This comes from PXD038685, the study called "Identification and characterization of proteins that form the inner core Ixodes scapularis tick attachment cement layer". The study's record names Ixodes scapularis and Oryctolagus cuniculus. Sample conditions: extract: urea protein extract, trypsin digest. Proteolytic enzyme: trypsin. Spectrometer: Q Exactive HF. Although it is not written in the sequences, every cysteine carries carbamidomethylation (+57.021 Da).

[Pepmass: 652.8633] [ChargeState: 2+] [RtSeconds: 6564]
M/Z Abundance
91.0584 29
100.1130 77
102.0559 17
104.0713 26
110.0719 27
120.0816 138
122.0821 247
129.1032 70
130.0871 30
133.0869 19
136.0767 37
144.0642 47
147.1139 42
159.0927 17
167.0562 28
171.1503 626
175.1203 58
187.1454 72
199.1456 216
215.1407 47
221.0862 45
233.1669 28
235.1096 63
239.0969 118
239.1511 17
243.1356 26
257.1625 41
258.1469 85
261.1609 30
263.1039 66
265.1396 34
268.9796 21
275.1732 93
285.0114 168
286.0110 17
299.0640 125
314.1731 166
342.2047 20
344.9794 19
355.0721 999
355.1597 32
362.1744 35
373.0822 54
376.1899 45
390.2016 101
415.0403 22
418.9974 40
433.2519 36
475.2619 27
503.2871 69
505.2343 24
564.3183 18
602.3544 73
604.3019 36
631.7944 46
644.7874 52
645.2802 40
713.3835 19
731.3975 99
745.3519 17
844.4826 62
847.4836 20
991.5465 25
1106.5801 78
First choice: VVDFLEVIDQK [0.99]
Elemental formula: C60H97N13O19
Calculated mass: 1303.7024 Da
Intensity explained: 43%
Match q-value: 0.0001
From protein: Secreted salivary gland peptide, putative (IscW_ISCW024586, B7Q2B6)
Protein's organism: Ixodes scapularis
Precursor neutral mass: 1303.712 Da
Ions assigned: 171.1503 a2; 199.1456 b2; 314.1731 b3; 120.0816 imm. F; 390.2016 y3; 731.3975 y6; 275.1732 y2; 258.1469 y2-NH3; 1106.5801 y9; 602.3544 y5; 129.1032 y1-H2O; 503.2871 y4; 844.4826 y7; 376.1899 DFL internal; 147.1139 y1; 257.1625 y2-H2O; 362.1744 VDF internal; 130.0871 y1-NH3; 475.2619 VDFL internal; 991.5465 y8; 505.2343 DFLE internal; 342.2047 LEV internal; 713.3835 y6-H2O; 102.0559 imm. E